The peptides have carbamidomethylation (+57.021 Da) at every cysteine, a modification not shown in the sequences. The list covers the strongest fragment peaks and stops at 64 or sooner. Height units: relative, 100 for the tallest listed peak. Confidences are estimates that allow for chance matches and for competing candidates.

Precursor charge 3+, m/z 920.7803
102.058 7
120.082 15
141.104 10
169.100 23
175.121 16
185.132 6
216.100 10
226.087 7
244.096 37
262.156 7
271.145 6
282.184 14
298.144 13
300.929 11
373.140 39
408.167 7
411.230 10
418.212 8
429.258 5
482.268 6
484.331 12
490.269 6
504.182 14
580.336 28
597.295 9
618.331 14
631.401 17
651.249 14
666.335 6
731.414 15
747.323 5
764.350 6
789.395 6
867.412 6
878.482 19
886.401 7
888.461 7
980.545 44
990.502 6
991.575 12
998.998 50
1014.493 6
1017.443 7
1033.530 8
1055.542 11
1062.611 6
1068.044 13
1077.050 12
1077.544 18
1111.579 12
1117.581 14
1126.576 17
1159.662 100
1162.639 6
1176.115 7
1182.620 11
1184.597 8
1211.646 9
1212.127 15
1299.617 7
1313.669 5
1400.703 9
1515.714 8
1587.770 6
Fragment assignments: y1 175.121, y4 484.331, y5 631.401, y8 980.545, y9 1111.579, y10 1182.620, y11 1313.669, y12 1400.703, y18++ 998.998, y19++ 1055.542, b2 244.096, b3 373.140, b4 504.182, b5 651.249, b2-H2O 226.087, a2 216.100, int(LPA) 282.184, int(PAE) 298.144, int(EMF) 408.167, int(LPAE) 411.230, int(FLPA) 429.258, int(PAELA) 482.268, int(PAELAD) 597.295, imm. E 102.058, imm. F 120.082
Assignment: NEEMFLPAELADSMAMPHDFPVIR
Estimated probability: 99%
Alternatives: none
Theoretical neutral mass: 2759.2757 Da; Matched intensity: 45%; Cleavages seen: 13 of 23; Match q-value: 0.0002; Source protein: Trehalose operon repressor (treR, A0A1D2K5J6); Residues: 103-126; Precursor neutral mass: 2759.319 Da
Probably mixed in: AAQFIEEVKGNVPSHTEIDSVVAVPALFLQEVSR [z=4] - y2 262.156, b3 271.145, b4 418.212, y4 490.269, y5 618.331, y6 731.414, y7 878.482, b8 888.461, y8 991.575, y9 1062.611, y10 1159.662

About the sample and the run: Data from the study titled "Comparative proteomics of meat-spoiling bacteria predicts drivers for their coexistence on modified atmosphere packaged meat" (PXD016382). Conditions of this sample: material: bacterial cells; medium: meat simulation medium; time: exponential growth phase. The enzyme used for digestion was trypsin. Mass spectrometer: Q Exactive HF-X. Fragmentation method: HCD.